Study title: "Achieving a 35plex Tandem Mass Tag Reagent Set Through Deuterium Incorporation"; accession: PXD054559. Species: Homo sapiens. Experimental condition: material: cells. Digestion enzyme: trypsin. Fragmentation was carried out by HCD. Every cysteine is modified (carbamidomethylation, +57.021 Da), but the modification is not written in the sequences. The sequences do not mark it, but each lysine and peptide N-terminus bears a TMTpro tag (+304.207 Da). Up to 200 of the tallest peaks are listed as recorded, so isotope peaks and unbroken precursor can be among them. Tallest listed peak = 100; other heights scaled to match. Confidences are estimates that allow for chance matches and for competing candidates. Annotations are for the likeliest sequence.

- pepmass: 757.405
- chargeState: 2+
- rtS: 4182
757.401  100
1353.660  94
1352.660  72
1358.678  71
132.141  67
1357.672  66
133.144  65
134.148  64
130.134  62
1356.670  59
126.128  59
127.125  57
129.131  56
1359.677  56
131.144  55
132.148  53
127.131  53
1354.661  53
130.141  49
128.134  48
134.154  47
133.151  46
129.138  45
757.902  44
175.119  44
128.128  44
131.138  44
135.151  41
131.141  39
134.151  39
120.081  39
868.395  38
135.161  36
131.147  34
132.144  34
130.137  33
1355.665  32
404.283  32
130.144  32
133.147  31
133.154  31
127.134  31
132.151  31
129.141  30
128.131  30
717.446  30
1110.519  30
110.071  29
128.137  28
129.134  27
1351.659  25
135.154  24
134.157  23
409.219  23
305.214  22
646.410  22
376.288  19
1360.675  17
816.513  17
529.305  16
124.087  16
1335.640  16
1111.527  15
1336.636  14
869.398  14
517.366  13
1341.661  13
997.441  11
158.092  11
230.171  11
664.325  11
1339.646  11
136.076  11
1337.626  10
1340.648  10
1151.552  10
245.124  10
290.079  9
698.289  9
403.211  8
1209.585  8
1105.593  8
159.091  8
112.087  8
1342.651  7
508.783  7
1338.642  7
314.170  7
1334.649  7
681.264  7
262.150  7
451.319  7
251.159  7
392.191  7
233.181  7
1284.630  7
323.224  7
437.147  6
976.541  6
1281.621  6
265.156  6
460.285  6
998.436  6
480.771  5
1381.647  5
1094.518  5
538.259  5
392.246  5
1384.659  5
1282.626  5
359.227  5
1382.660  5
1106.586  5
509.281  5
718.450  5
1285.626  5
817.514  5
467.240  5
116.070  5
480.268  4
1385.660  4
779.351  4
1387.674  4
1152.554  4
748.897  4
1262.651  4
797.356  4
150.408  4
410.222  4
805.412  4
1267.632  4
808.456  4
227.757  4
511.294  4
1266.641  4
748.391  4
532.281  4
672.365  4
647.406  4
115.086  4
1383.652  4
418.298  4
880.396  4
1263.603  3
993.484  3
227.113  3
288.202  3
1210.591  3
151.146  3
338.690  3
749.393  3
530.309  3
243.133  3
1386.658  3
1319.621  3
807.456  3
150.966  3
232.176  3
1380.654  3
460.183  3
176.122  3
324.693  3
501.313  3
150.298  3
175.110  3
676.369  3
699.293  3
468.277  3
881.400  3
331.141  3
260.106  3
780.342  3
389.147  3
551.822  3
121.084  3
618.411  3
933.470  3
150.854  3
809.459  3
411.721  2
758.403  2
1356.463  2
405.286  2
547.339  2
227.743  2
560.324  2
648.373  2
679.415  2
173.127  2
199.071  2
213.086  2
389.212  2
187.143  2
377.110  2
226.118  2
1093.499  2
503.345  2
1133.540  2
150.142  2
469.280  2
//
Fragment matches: y1 = 175.119, y2 = 262.150, y3 = 409.219, y4 = 538.259, y5 = 698.289, y6 = 797.356, y7 = 868.395, y8 = 997.441, y9 = 1110.519, b1 = 404.283, b2 = 517.366, b3 = 646.410, b4 = 717.446, b5 = 816.513, b6 = 976.541, b7 = 1105.593, y1-17 = 158.092, y2-17 = 245.124, y3-17 = 392.191, y5-17 = 681.264, y6-18 = 779.351, y6-17 = 780.342, y9-17 = 1093.499, a1 = 376.288, a3 = 618.411, p-18(2+) = 748.391, p-17(2+) = 748.897, p(2+) = 757.401, int. LEA = 314.170, int. AVC = 331.141, int. VCE = 389.147, int. CEF = 437.147, int. EAVC = 460.183, Imm-R-17 = 112.087, Imm-F = 120.081, intact tag = 305.214, tag reporter = 126.128, tag reporter = 127.125, tag reporter = 127.131, tag reporter = 127.134, tag reporter = 128.128, tag reporter = 128.131, tag reporter = 128.134, tag reporter = 128.137, tag reporter = 129.131, tag reporter = 129.134, tag reporter = 129.138, tag reporter = 129.141, tag reporter = 130.134, tag reporter = 130.137, tag reporter = 130.141, tag reporter = 130.144, tag reporter = 131.138, tag reporter = 131.141, tag reporter = 131.144, tag reporter = 131.147, tag reporter = 132.141, tag reporter = 132.144, tag reporter = 132.148, tag reporter = 132.151, tag reporter = 133.144, tag reporter = 133.147, tag reporter = 133.151, tag reporter = 133.154, tag reporter = 134.148, tag reporter = 134.151, tag reporter = 134.154, tag reporter = 134.157, tag reporter = 135.151, tag reporter = 135.154, tag reporter = 135.161, Imm-F isotope = 121.084, y1 isotope = 176.122, b1 isotope = 405.286, y3 isotope = 410.222, y5 isotope = 699.293, b4 isotope = 718.450, p-17(2+) isotope = 749.393, p(2+) isotope = 757.902, p(2+) 2nd isotope = 758.403, b5 isotope = 817.514, y7 isotope = 869.398, y8 isotope = 998.436, y9 isotope = 1111.527
Peptide candidates:
1. VLEAVCEFSR	near certain
Modified residues: only the fixed ones | Chemical formula: C60[13C]7H109N15[15N]2O20S | Monoisotopic mass: 1512.7931 Da | Explained intensity: 66% | Bond coverage: 9 of 9 | Source protein: Rho family-interacting cell polarization regulator 1 (RIPOR1, Q6ZS17) | Protein positions: 940-949 | Protein's organism: Homo sapiens